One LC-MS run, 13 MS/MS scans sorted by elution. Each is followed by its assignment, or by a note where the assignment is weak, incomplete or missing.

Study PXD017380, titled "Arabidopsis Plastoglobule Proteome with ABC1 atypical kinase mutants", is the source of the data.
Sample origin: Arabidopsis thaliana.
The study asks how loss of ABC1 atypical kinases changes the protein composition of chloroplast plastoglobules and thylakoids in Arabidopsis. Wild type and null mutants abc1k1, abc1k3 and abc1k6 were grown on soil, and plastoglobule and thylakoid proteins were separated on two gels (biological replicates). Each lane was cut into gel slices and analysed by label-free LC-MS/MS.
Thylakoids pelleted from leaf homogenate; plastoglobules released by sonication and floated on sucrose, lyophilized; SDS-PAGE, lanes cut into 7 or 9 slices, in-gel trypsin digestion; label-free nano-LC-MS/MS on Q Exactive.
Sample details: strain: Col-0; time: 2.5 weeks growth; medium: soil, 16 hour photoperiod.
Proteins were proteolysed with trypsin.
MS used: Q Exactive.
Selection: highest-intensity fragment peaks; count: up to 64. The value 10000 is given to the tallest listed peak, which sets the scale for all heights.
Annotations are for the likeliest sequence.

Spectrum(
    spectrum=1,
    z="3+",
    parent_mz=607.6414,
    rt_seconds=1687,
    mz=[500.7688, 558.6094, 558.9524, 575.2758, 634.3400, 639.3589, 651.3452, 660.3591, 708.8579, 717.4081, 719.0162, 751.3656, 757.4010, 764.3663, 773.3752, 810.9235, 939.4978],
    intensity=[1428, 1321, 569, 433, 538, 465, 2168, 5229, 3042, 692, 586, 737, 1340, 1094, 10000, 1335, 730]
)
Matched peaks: y9 = 757.4010, y11 2+ = 500.7688, y13 2+ = 651.3452, y14 2+ = 708.8579, y15 2+ = 773.3752, y15-H2O 2+ = 764.3663
Sequences that fit: {"FKEDVW[Oxidation]SRPGGGGGISR": "35%", "something else": "65%"}

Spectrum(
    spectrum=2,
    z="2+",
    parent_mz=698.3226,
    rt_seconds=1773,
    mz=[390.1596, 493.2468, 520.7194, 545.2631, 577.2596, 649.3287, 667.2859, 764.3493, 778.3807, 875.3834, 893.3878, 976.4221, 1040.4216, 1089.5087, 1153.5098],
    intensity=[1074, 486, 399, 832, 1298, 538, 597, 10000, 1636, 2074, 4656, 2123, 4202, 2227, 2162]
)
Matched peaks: y4 = 493.2468, y5 = 667.2859, y6 = 764.3493, y7 = 893.3878, y8 = 1040.4216, y8 2+ = 520.7194, y9 = 1153.5098, y9 2+ = 577.2596, y7-H2O = 875.3834, y8-CH4SO = 976.4221, y9-CH4SO = 1089.5087, y9-CH4SO 2+ = 545.2631
Sequences that fit: {"LEIM[Oxidation]EPC[Propionamide]C[Carbamidomethyl]SVK": "90%"}

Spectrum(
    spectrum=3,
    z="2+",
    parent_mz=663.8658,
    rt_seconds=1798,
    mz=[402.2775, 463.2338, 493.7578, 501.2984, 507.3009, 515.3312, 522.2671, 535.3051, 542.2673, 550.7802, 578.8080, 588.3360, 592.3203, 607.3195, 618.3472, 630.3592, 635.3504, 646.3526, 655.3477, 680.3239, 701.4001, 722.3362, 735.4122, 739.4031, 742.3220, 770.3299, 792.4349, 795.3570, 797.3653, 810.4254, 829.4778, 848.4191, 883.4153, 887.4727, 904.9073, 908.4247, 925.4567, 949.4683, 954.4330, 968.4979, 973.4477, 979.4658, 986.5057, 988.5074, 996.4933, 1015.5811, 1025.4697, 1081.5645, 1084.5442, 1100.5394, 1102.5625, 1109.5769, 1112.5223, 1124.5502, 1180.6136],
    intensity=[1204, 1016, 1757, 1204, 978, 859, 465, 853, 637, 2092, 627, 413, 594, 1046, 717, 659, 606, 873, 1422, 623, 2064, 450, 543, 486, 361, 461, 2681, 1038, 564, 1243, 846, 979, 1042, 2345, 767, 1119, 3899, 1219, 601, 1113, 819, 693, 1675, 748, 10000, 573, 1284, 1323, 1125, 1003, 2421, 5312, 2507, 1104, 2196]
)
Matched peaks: y4 = 402.2775, y6 = 588.3360, y7 = 735.4122, y8 = 792.4349, y9 = 986.5057, y9 2+ = 493.7578, y10 = 1100.5394, y10 2+ = 550.7802, y11 2+ = 607.3195, b4 = 535.3051, b5 = 592.3203, b6 = 739.4031, b7 = 810.4254, b8 = 925.4567, b8 2+ = 463.2338, b9 = 996.4933, b10 = 1109.5769, b11 = 1180.6136, y9-H2O = 968.4979, y10-NH3 2+ = 542.2673, b8-NH3 = 908.4247, b9-NH3 = 979.4658, precursor-NH3 2+ = 655.3477
Sequences that fit: {"LLNH[Carbamidomethyl]GFADAIAK": "90%"}

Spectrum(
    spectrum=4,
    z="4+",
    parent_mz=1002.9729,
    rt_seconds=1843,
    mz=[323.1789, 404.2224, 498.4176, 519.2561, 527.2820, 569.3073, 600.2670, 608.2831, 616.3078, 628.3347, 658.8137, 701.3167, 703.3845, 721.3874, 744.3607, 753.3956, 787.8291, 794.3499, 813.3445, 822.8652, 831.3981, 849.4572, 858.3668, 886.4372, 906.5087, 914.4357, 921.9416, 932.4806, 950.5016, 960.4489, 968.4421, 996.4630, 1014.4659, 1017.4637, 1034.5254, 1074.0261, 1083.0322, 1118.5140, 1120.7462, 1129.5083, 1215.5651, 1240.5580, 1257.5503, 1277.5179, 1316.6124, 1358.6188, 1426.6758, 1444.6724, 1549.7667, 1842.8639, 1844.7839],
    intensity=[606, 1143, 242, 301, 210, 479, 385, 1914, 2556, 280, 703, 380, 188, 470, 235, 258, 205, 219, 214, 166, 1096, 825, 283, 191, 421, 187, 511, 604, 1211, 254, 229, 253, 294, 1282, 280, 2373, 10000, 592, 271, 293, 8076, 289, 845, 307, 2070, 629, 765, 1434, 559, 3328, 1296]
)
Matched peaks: y4 = 404.2224, y5 = 519.2561, y6 = 616.3078, y7 = 744.3607, y8 = 831.3981, y9 = 960.4489, y10 = 1017.4637, y11 = 1118.5140, y12 = 1215.5651, y12 2+ = 608.2831, y13 = 1316.6124, y13 2+ = 658.8137, y14 = 1444.6724, y18 = 1842.8639, y18 2+ = 921.9416, y21 2+ = 1083.0322, b10 = 1014.4659, b11 = 1129.5083, b12 = 1257.5503, b13 = 1358.6188, b17 = 1844.7839, y14-H2O = 1426.6758, y21-H2O 2+ = 1074.0261, b10-H2O = 996.4630, PTTVQ internal = 527.2820, PTGESQ internal = 600.2670, PTTVQT internal = 628.3347
Sequences that fit: {"ALSPAESQTEDQTQTQEPPQPTTVQTPTGESQPN[Deamidated]GTAR": "90%"}

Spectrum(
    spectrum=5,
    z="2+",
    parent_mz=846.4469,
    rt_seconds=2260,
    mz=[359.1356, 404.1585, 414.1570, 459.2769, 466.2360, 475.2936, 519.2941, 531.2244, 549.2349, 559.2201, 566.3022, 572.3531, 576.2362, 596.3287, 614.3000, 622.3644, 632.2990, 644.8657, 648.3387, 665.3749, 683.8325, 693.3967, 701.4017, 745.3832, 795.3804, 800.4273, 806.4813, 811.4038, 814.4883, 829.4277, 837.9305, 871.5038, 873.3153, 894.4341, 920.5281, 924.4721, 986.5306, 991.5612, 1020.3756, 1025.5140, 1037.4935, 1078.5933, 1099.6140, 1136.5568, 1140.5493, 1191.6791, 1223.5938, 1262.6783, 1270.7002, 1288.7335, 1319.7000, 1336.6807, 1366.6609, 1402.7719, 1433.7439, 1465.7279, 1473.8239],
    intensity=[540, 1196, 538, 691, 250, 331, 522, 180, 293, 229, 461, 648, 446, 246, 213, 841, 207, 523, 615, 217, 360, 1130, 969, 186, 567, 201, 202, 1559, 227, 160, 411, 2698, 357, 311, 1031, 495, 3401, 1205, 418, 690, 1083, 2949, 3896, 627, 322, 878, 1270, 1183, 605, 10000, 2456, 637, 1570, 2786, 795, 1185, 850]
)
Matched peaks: y4 = 475.2936, y5 = 622.3644, y6 = 693.3967, y7 = 806.4813, y8 = 920.5281, y9 = 991.5612, y10 = 1078.5933, y11 = 1191.6791, y12 = 1288.7335, y12 2+ = 644.8657, y13 = 1402.7719, y14 = 1473.8239, b4 = 404.1585, b6 = 614.3000, y12-H2O = 1270.7002, precursor-NH3 2+ = 837.9305
Sequences that fit: {"M[Oxidation]AANPLSANLAFNTIK": "99%"}

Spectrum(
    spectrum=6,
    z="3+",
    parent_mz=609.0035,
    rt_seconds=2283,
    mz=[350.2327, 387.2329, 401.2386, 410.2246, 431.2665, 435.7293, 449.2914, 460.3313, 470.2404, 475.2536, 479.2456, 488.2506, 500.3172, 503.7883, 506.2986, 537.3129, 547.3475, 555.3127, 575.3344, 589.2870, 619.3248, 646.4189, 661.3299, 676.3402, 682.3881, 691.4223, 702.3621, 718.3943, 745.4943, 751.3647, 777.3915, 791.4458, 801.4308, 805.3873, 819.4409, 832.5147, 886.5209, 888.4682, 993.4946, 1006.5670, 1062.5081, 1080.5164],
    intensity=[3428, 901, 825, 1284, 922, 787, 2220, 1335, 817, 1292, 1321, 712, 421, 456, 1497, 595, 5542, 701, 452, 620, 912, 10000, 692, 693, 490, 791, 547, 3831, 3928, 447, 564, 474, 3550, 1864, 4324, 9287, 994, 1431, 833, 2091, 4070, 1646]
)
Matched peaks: y5 = 547.3475, y6 = 646.4189, y7 = 745.4943, y8 = 832.5147, y9 = 1006.5670, y9 2+ = 503.7883, b4 = 449.2914, b7 = 718.3943, b8 = 819.4409, b8 2+ = 410.2246, b9 = 993.4946, b10 = 1080.5164, b8-H2O = 801.4308, b9-H2O 2+ = 488.2506, b10-H2O = 1062.5081, a8 = 791.4458
Sequences that fit: {"VLHVGPDTC[Propionamide]SVVSSLLK": "90%"}

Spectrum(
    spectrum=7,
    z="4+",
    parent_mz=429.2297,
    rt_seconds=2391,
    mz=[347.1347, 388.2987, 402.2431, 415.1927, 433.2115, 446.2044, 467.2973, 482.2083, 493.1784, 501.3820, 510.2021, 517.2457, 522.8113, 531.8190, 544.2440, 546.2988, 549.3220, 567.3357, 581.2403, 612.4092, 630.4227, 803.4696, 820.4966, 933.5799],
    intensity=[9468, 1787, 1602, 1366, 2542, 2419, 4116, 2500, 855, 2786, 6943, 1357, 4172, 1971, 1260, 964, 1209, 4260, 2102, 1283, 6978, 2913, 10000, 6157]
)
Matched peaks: y3 = 388.2987, y4 = 501.3820, y5 = 630.4227, y6 = 820.4966, y7 = 933.5799, y7 2+ = 467.2973, y8 2+ = 531.8190, y9 2+ = 567.3357, y10 3+ = 402.2431, b3 = 347.1347, b4 = 510.2021, b5 = 581.2403, y5-H2O = 612.4092, y6-NH3 = 803.4696, y8-H2O 2+ = 522.8113, b4-CH4SO = 446.2044, b4-NH3 = 493.1784, b5-CH4SO = 517.2457, a4 = 482.2083, ELW[Trp->Kynurenin] internal = 433.2115, LW[Trp->Kynurenin]EL internal = 546.2988
Sequences that fit: {"M[Oxidation]AQYAAELW[Trp->Kynurenin]ELLKK": "90%"}

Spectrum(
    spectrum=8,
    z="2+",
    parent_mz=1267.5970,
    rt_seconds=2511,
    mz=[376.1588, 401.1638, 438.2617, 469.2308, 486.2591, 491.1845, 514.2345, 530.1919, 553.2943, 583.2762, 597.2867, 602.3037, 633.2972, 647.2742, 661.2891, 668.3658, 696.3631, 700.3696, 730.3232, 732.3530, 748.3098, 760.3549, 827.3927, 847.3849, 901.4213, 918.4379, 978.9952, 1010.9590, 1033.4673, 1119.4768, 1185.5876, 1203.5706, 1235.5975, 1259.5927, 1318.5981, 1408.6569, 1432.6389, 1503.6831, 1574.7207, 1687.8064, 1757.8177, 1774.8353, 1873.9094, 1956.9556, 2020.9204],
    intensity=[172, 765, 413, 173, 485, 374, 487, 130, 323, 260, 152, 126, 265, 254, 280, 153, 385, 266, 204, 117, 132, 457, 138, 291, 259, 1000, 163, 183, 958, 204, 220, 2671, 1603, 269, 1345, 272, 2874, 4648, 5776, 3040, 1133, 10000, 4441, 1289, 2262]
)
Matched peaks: y4 = 553.2943, y5 = 700.3696, y6 = 918.4379, y7 = 1033.4673, y9 = 1203.5706, y10 = 1318.5981, y11 = 1432.6389, y12 = 1503.6831, y13 = 1574.7207, y14 = 1687.8064, y15 = 1774.8353, y16 = 1873.9094, y17 = 2020.9204, y17 2+ = 1010.9590, b4 = 401.1638, b6 = 661.2891, b7 = 760.3549, b8 = 847.3849, y6-NH3 = 901.4213, y15-NH3 = 1757.8177, b6-CH4SO = 597.2867, b7-CH4SO = 696.3631, a6 = 633.2972, precursor-CH4SO 2+ = 1235.5975, DDIM[Oxidation] internal = 491.1845
Sequences that fit: {"GIDDIM[Oxidation]VSLAANDGIDW[Dioxidation]FDYKK": "65%", "something else": "35%"}

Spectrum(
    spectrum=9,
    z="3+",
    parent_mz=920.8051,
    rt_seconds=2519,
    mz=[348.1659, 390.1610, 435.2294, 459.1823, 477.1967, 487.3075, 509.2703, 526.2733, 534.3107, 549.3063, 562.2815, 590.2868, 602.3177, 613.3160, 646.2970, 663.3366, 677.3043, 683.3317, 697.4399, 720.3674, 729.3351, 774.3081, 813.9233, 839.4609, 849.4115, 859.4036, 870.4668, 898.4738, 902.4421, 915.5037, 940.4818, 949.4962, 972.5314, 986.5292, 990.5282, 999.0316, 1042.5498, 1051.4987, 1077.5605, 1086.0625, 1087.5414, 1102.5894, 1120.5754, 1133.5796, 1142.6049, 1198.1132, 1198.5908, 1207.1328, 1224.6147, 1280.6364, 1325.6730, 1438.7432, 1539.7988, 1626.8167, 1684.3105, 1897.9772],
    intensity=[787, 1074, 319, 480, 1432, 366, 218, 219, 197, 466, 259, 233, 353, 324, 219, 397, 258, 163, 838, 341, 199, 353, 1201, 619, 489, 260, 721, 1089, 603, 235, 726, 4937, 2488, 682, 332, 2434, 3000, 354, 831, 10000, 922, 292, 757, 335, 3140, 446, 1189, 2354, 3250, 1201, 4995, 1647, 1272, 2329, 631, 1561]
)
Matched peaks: y5 = 487.3075, y7 = 697.4399, y8 = 915.5037, y9 = 972.5314, y10 = 1087.5414, y11 = 1224.6147, y12 = 1325.6730, y12 2+ = 663.3366, y13 = 1438.7432, y14 = 1539.7988, y15 = 1626.8167, y15 2+ = 813.9233, y16 2+ = 870.4668, y18 = 1897.9772, y18 2+ = 949.4962, y19 2+ = 999.0316, y20 2+ = 1042.5498, y21 2+ = 1086.0625, y22 2+ = 1142.6049, y23 2+ = 1207.1328, y24 2+ = 1280.6364, b4 = 477.1967, b5 = 590.2868, b6 = 677.3043, y8-NH3 = 898.4738, y18-H2O 2+ = 940.4818, y19-NH3 2+ = 990.5282, y21-NH3 2+ = 1077.5605, y22-H2O 2+ = 1133.5796, y23-H2O 2+ = 1198.1132, y23-NH3 2+ = 1198.5908, b4-H2O = 459.1823, b9-H2O = 902.4421
Sequences that fit: {"SIM[Oxidation]ELSSVGTLSTLTHDGW[Dioxidation]PLGVGVR": "90%"}

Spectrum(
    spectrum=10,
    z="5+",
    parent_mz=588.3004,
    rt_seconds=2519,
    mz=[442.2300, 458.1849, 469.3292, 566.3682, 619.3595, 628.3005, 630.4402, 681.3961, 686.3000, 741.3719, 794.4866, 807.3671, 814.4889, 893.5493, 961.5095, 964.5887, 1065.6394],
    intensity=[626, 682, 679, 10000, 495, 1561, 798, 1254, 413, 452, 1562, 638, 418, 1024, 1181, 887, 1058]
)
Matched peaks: y5 = 566.3682, y6 = 681.3961, y7 = 794.4866, y8 = 893.5493, y9 = 964.5887, y10 = 1065.6394, y12 2+ = 619.3595, b5 = 442.2300, b7 = 628.3005, b8 = 741.3719
Sequences that fit: {"AVAAEADLDTEEDLEQTATAVLDPPKPK": "90%"}

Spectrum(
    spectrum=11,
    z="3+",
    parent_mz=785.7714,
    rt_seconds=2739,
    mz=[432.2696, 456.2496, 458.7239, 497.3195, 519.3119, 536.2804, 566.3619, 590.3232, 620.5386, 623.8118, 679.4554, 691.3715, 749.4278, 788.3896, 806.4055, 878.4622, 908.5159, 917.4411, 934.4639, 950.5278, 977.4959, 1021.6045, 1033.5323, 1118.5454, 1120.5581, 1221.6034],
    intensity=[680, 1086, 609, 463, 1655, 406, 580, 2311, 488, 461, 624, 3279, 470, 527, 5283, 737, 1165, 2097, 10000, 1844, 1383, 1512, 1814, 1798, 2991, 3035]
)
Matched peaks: y6 = 590.3232, y7 = 691.3715, y8 = 806.4055, y9 = 934.4639, y10 = 1033.5323, y11 = 1120.5581, y12 = 1221.6034, y18 2+ = 950.5278, b4 = 456.2496, b8 = 908.5159, b9 = 1021.6045, y8-H2O = 788.3896, y9-NH3 = 917.4411, y9-H2O 2+ = 458.7239, b5-NH3 = 536.2804, PIK[Carbamidomethyl]GL internal = 566.3619
Sequences that fit: {"IDLNPIK[Carbamidomethyl]GLLTSVQDTASSVAR": "35%", "something else": "65%"}

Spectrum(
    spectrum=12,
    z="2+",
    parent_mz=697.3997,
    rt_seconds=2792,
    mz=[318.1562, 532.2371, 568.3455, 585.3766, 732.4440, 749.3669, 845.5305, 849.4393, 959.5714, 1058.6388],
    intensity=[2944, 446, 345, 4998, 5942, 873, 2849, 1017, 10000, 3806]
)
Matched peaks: y5 = 585.3766, y6 = 732.4440, y7 = 845.5305, y8 = 959.5714, y9 = 1058.6388, y5-NH3 = 568.3455, b5-NH3 = 532.2371
Sequences that fit: {"TSFVNLFPLLSR": "90%"}

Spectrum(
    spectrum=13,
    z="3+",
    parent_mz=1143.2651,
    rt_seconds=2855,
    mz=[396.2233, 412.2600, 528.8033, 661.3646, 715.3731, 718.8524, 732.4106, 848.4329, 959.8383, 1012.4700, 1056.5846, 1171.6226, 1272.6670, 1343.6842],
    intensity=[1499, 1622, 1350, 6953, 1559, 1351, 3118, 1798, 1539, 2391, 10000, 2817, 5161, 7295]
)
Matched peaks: y5 = 661.3646, y6 = 732.4106, y9 = 1056.5846, y9 2+ = 528.8033, y10 = 1171.6226, y11 = 1272.6670, y12 = 1343.6842, b4 = 412.2600, b8 = 848.4329, y6-NH3 = 715.3731
Sequences that fit: {"QLAVMSAFLGPDQAATEQLLATDPQVAPW[Trp->Kynurenin]VQK": "35%", "something else": "65%"}